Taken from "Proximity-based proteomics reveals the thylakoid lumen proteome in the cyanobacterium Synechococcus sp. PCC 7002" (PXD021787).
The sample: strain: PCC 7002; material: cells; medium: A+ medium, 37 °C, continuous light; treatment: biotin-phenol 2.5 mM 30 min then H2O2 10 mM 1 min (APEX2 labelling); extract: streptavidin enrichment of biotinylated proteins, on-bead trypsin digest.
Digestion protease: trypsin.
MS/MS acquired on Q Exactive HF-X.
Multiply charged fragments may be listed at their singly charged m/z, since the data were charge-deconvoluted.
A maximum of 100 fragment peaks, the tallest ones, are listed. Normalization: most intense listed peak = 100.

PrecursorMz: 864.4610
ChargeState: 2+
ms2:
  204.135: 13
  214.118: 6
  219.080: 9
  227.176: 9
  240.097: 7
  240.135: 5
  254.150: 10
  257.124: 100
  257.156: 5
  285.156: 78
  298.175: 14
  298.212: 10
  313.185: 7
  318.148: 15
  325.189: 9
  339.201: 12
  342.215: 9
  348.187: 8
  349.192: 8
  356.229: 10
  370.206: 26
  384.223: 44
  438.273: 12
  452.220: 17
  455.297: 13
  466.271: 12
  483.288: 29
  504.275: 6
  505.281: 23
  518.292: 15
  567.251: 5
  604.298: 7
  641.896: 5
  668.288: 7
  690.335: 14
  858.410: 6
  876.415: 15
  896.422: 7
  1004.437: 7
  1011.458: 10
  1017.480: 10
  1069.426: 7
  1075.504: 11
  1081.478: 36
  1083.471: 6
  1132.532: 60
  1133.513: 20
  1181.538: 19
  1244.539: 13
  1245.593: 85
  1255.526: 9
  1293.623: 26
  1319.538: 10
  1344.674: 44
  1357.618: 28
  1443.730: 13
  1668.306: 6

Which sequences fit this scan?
{"ANVVVIGAQWGDEGKGK": "99%"}

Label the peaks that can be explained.
y2+ 204.135
internal GAQ 257.124
a3+ 257.156
b3+ 285.156
internal VVV 298.212
internal NVV 313.185
a4+ 356.229
internal IGAQ 370.206
b4+ 384.223
a5+ 455.297
b5-NH3+ 466.271
b5+ 483.288
y5+ 518.292
y7+ 690.335
y8-H2O+ 858.410
y8+ 876.415
y10+ 1075.504
y11+ 1132.532
y12+ 1245.593
y13+ 1344.674
y14+ 1443.730

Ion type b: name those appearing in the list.
b3, b4 and b5.

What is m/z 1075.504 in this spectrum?
m/z 1075.504 is y10+: the last 10 residues (AQWGDEGKGK), charge 1+.

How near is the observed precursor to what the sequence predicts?
The theoretical m/z is 864.4574, which gives an error of +4.2 ppm.

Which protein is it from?
Adenylosuccinate synthetase (purA, B1XIL5, Picosynechococcus sp.), residues 2 to 18; the same sequence is also encoded elsewhere (other genes: 1).